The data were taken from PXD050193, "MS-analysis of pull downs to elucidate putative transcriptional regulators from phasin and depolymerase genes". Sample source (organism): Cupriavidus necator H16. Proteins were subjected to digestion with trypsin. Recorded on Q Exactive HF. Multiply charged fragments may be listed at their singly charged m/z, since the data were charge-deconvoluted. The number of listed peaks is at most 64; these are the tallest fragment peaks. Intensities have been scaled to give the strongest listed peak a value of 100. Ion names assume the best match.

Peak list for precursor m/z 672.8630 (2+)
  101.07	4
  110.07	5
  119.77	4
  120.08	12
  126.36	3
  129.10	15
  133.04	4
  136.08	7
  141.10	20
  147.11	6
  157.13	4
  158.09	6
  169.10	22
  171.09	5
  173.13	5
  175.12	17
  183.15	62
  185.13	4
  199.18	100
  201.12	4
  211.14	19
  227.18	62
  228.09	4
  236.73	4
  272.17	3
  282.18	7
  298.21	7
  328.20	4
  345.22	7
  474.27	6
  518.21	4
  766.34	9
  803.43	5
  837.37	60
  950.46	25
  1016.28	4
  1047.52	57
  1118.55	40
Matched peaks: 141.10 is int AP-CO | 157.13 is int IA-CO | 158.09 is y1-NH3 | 169.10 is int AP | 175.12 is y1 | 183.15 is int PI-CO | 185.13 is int IA | 199.18 is a2 | 211.14 is int PI | 227.18 is b2 | 282.18 is int IAP | 298.21 is b3 | 328.20 is y3-NH3 | 345.22 is y3 | 474.27 is y4 | 766.34 is y6 | 837.37 is y7 | 950.46 is y8 | 1047.52 is y9 | 1118.55 is y10
Potential peptides:
1) LIAPIAM[Dioxidation]EEGLR [90%]
Modified residues: dioxidation on M7; Mass error: -0.3 ppm; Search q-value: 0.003; From protein: Elongation factor Tu (tuf1, Q0K5Z9); Location: 365-376; Taxon: Cupriavidus necator; Residues the ladder does not order: M7-E8, G10-L11